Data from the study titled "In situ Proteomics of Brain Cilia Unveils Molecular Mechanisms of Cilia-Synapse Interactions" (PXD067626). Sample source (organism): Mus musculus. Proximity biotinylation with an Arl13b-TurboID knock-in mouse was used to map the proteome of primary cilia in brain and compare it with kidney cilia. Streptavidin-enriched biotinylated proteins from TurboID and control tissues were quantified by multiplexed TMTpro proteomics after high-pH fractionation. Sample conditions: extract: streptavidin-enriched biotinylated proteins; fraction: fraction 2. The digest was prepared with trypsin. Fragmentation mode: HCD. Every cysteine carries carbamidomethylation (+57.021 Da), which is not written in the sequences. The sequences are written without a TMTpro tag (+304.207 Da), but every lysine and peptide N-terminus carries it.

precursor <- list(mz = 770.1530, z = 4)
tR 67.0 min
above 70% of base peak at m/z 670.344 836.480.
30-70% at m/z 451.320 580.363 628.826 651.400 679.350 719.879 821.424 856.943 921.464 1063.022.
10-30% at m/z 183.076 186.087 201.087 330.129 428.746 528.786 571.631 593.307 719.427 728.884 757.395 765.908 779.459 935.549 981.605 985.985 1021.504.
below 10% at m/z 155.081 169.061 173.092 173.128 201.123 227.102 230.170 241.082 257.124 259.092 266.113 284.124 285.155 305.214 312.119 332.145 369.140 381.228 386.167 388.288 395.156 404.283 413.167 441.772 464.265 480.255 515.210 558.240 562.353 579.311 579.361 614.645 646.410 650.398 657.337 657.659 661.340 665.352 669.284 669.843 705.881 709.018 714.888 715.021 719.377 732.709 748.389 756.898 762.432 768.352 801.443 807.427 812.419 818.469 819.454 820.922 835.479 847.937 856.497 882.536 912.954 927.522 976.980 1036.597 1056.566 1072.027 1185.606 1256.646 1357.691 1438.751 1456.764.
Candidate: VTVDHAEEATVGQAEEATVGQAEK
Conf.: almost certain, 99%
Also possible: none found
Explained intensity: 83%; Backbone bonds with an ion: 21 of 23; From protein: A-kinase anchor protein 5 (Akap5, D3YVF0)
Labelled peaks:
155.08  internal AT-H2O
173.09  internal AT
173.13  internal TV-CO
183.08  internal AE-H2O
186.09  internal GQ
201.09  internal AE
201.12  internal TV
241.08  internal EE-H2O
257.12  internal GQA
259.09  internal EE
285.16  internal VGQ
305.21  whole tag
312.12  internal AEE-H2O
330.13  internal AEE
381.23  y4-H2O²⁺
386.17  internal GQAE
404.28  b1
428.75  b5²⁺
451.32  y1
464.27  b6²⁺
528.79  b7²⁺
562.35  y2-H2O
580.36  y2
593.31  b8²⁺
628.83  b9²⁺
651.40  y3
670.34  b10-H2O²⁺
679.35  b10²⁺
719.43  b4
719.88  b11-H2O²⁺
728.88  b11²⁺
748.39  b12-H2O²⁺
757.40  b12²⁺
762.43  y4-NH3
779.46  y4
812.42  b13-H2O²⁺
818.47  y5-H2O
819.45  y5-NH3
821.42  b13²⁺
836.48  y5
847.94  b14-H2O²⁺
856.94  b14²⁺
912.95  b15-NH3²⁺
921.46  b15²⁺
927.52  b6
935.55  y6
976.98  b16-H2O²⁺
985.99  b16²⁺
1021.50  b17²⁺
1036.60  y7
1056.57  b7
1063.02  b18-H2O²⁺
1072.03  b18²⁺
1185.61  b8
1256.65  b9
1357.69  b10
1438.75  b11-H2O
1456.76  b11